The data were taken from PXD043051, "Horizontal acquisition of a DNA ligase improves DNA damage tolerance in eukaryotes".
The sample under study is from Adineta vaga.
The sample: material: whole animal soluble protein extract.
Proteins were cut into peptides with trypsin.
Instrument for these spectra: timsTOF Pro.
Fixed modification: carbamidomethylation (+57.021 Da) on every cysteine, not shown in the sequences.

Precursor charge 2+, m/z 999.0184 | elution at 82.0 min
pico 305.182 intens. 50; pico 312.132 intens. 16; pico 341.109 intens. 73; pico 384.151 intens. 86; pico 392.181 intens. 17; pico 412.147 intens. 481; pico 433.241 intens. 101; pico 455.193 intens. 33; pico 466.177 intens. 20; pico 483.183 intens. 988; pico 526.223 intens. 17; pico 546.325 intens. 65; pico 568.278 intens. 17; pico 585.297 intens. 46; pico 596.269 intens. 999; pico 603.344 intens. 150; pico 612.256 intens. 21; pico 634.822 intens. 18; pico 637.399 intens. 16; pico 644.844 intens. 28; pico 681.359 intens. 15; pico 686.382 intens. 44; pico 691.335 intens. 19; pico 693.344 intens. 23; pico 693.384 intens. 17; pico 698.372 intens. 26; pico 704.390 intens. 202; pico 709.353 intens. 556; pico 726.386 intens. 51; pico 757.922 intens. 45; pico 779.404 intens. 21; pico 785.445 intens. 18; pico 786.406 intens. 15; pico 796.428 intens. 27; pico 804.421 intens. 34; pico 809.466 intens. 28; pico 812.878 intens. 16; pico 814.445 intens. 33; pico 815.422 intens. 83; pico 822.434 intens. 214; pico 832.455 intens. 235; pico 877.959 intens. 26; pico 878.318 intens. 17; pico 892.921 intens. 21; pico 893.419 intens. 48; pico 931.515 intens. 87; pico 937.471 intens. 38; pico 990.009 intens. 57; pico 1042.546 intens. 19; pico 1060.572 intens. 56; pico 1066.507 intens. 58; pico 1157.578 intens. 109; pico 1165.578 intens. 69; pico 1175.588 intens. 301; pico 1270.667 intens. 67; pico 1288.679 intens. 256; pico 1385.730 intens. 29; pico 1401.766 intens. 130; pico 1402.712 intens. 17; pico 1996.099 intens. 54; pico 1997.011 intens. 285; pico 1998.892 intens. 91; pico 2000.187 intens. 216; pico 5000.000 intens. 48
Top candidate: (pyro)-QNDAALLIDEVQTGLGATGK (confidence 99%)
PTMs: cyclisation to pyroglutamate on the N-terminus; Molecular formula: C85H141N23O32; Calculated monoisotopic mass: 1996.0113 Da; Mass error: +5.5 ppm; Explained intensity: 86%; Bond coverage: 14 of 19; Measured neutral mass: 1996.022 Da; Residues whose order the peaks leave open: Q1-D3, G16-A17, T18-K20
Fragment ions: y3 = 305.182, b3 = 341.109, a4 = 384.151, b4 = 412.147, y5 = 433.241, b5 = 483.183, y6 = 546.325, a6 = 568.278, b6 = 596.269, y7 = 603.344, y13++ = 644.844, a7 = 681.359, y8-H2O = 686.382, b7-H2O = 691.335, y8 = 704.390, b7 = 709.353, y15++ = 757.922, b8-H2O = 804.421, y9-H2O = 814.445, y9-NH3 = 815.422, b8 = 822.434, y9 = 832.455, y18-NH3++ = 877.959, y10 = 931.515, b9 = 937.471, precursor-H2O++ = 990.009, y11-H2O = 1042.546, y11 = 1060.572, b10 = 1066.507, y12-H2O = 1157.578, b11 = 1165.578, y12 = 1175.588, y13-H2O = 1270.667, y13 = 1288.679, y14 = 1401.766, precursor = 1997.011